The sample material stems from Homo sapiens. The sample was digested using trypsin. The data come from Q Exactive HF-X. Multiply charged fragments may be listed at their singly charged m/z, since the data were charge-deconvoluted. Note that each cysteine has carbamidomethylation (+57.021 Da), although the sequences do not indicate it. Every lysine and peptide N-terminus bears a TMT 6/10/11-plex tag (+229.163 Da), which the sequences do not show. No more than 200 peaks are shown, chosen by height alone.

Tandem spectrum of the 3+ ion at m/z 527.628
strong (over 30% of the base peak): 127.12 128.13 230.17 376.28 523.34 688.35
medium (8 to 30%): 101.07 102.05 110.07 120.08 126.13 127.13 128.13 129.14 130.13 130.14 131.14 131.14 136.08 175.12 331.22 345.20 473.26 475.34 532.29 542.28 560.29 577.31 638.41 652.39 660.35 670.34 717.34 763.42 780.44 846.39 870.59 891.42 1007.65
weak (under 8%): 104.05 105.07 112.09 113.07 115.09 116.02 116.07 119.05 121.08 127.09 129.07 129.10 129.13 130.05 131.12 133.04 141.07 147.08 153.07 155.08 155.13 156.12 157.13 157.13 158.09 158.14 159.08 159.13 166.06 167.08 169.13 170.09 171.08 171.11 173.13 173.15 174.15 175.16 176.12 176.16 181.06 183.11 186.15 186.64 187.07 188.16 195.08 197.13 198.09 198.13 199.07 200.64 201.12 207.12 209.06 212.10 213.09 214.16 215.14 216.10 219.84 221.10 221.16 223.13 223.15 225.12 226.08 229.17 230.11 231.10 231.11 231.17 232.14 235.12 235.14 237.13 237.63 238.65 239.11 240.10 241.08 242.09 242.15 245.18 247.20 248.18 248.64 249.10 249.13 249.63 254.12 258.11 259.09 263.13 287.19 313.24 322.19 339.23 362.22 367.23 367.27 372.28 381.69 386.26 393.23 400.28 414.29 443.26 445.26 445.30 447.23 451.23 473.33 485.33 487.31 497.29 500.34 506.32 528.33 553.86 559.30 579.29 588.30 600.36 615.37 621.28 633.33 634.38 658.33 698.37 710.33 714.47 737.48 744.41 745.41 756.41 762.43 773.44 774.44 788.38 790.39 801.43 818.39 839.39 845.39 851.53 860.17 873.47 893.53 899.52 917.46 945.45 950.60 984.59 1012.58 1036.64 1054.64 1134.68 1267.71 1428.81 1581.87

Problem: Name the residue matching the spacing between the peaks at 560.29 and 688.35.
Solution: Here the gap is 128.06, a match for glutamine (Q) with its residue mass of 128.06.

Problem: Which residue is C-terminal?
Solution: K = lysine.

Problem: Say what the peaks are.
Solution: 376.28 (y1+ +K) | 523.34 (y2+ +F) | 652.39 (y3+ +E) | 780.44 (y4+ +Q) | 893.53 (y5+ +I) | 345.20 (b1+ +D) | 473.26 (b2+ +Q) | 560.29 (b3+ +S) | 688.35 (b4+ +Q) | 801.43 (b5+ +I) | 506.32 (y2-NH3+) | 634.38 (y3-H2O+) | 762.43 (y4-H2O+) | 763.42 (y4-NH3+) | 542.28 (b3-H2O+) | 670.34 (b4-H2O+) | 445.26 (a2+) | 532.29 (a3+) | 660.35 (a4+) | 773.44 (a5+) | 198.09 (int(QS-H2O)) | 214.16 (int(QI-CO)) | 216.10 (int(QS)) | 230.11 (int(QE-CO)) | 240.10 (int(QE-H2O)) | 242.15 (int(QI)) | 258.11 (int(QE)) | 101.07 (immonium Q) | 102.05 (immonium E) | 120.08 (immonium F) | 230.17 (cleaved tag) | 126.13 (tag reporter) | 127.12 (tag reporter) | 127.13 (tag reporter) | 128.13 (tag reporter) | 128.13 (tag reporter) | 129.13 (tag reporter) | 129.14 (tag reporter) | 130.13 (tag reporter) | 130.14 (tag reporter) | 131.14 (tag reporter) | 131.14 (tag reporter) | 121.08 (immonium F isotope) | 231.17 (cleaved tag isotope)

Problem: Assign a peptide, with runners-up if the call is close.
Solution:
1. DQSQIQEFK (very high, 99%)

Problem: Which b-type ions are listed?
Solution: b1, b2, b3, b4 and b5.

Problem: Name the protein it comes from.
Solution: Myosin regulatory light polypeptide 9 (MYL9, P24844), residues 27 to 35 (other genes whose proteins hold it: 3).

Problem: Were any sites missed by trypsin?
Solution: Missed sites: 0.